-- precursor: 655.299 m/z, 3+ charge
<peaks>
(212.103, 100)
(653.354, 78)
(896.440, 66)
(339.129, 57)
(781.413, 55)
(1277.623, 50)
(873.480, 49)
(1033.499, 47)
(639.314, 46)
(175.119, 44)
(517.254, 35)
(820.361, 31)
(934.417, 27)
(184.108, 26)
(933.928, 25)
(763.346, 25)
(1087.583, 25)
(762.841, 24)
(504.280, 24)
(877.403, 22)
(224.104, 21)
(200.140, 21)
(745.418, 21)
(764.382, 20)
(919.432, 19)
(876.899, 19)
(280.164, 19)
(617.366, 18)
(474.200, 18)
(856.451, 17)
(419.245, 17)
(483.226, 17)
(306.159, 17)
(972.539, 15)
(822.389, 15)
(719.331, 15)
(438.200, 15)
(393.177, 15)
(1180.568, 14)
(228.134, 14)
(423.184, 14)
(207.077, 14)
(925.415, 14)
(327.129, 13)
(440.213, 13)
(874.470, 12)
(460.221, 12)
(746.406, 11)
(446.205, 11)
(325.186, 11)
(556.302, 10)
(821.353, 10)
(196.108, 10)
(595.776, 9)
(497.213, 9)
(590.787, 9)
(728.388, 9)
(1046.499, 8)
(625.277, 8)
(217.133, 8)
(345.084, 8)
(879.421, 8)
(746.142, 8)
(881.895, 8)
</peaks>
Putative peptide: PNLDSC[Carbamidomethyl]PFHDQPHLMR (99%)
PTMs: carbamidomethylation on C6; Monoisotopic mass: 1962.8829 Da; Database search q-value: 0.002; Cleavage: one end was not made by the enzyme
Labelled peaks:
  175.119 y1
  306.159 y2
  419.245 y3
  556.302 y4
  653.354 y5
  781.413 y6
  896.440 y7
  1033.499 y8
  517.254 y8^2
  1180.568 y9
  590.787 y9^2
  1277.623 y10
  639.314 y10^2
  719.331 y11^2
  762.841 y12^2
  820.361 y13^2
  876.899 y14^2
  933.928 y15^2
  212.103 b2
  325.186 b3
  440.213 b4
  764.382 y6-NH3
  879.421 y7-NH3
  925.415 y15-NH3^2
  423.184 b4-NH3
  821.353 b14-NH3^2
  184.108 a2
  200.140 NL-CO internal
  228.134 NL internal
  497.213 PFHD internal
  625.277 PFHDQ internal
  763.346 y12^2 13C
  877.403 y14^2 13C

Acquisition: The material is from Mustela nigripes. Sample conditions: material: semen (pooled by diet group); method: C18 nanoLC 60 min, Orbitrap Exploris 480, data-dependent acquisition. Proteolysis was carried out with trypsin.